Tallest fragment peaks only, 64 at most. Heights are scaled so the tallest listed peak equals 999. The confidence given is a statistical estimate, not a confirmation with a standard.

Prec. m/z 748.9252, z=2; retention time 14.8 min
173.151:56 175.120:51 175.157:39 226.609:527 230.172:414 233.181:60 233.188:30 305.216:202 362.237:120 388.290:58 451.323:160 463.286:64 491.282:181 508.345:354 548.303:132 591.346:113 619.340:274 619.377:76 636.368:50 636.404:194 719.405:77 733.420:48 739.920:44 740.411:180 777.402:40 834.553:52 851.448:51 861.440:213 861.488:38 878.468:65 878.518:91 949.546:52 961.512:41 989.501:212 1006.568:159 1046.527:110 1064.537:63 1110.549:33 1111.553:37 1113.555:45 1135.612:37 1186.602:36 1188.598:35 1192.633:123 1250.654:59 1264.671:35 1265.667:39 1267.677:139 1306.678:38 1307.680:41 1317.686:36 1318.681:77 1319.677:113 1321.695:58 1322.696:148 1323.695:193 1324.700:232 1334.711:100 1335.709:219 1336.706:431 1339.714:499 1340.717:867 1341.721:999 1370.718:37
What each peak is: 305.216 -> intact tag; 362.237 -> b1; 451.323 -> y1; 463.286 -> a2; 491.282 -> b2; 508.345 -> y2; 548.303 -> b3; 591.346 -> a4; 619.340 -> b4; 619.377 -> y3-NH3; 636.404 -> y3; 733.420 -> y4-NH3; 739.920 -> prec-H2O^2+; 740.411 -> prec-NH3^2+; 861.440 -> b6; 861.488 -> y5-NH3; 949.546 -> y6; 961.512 -> a7; 989.501 -> b7; 1006.568 -> y7; 1046.527 -> b8; 1135.612 -> y8
Proposed peptides:
* [+304.2071]-GEGAQNQGK[+304.2071] (99%)
Mods: a TMTpro tag on the N-terminus and a TMTpro tag on K9
Theoretical neutral mass: 1495.8240 Da
Cleavages seen: 7 of 8
Taxon: Mus musculus
Precursor neutral mass: 1495.836 Da
Residues the ladder does not order: Q5-N6

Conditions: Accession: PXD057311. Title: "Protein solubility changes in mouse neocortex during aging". Species: Mus musculus. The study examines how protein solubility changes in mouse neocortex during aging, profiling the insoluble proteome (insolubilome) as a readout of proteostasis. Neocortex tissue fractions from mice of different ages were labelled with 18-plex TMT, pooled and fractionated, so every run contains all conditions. Experimental condition: run type: fraction series; material: neocortex; fraction: basic pH fraction 54. Digestion was done with trypsin. Run on Orbitrap Exploris 480, fragmented with HCD.